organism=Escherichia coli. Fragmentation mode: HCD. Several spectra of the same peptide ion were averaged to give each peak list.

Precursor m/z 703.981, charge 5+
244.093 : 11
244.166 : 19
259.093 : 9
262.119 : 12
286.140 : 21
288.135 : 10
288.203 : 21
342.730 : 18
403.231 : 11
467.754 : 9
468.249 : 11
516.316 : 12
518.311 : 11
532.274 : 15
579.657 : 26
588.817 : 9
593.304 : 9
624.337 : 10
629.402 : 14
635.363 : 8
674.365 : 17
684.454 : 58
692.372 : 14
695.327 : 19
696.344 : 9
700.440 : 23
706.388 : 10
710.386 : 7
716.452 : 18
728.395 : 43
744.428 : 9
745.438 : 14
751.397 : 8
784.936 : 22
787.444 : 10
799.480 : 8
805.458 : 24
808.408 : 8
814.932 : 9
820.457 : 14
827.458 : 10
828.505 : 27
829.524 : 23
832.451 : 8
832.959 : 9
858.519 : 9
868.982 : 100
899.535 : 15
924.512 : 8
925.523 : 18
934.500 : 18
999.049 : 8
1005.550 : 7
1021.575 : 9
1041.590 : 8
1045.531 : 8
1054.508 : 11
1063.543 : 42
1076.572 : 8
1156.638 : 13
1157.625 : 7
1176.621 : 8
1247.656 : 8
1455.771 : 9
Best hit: HPLAVSSLEELANGTFLPAIGEIDELDPKGVKR
Reliability: high, 99%
Formula: C157H255N41O50
Monoisotopic mass: 3514.8671 Da
Explained intensity: 59%
Bond coverage: 17 of 32
Organism: Escherichia coli
Residues the ladder does not order: H1-V5, N13-T15, G21-E22, D24-L26, P28-R33
Assignments: 684.454 (y6), 342.730 (y6++), 799.480 (y7), 1156.638 (y10), 635.363 (y11++), 1455.771 (y13), 728.395 (y13++), 784.936 (y14++), 820.457 (y15++), 868.982 (y16++), 579.657 (y16+++), 925.523 (y17++), 999.049 (y18++), 518.311 (b5), 692.372 (b7), 805.458 (b8), 403.231 (b8++), 934.500 (b9), 467.754 (b9++), 1063.543 (b10), 532.274 (b10++), 1176.621 (b11), 588.817 (b11++), 1247.656 (b12), 624.337 (b12++), 674.365 (b7-H2O), 787.444 (b8-H2O), 1045.531 (b10-H2O), 259.093 (EE internal), 468.249 (PAIGE internal), 1157.625 (y10 13C)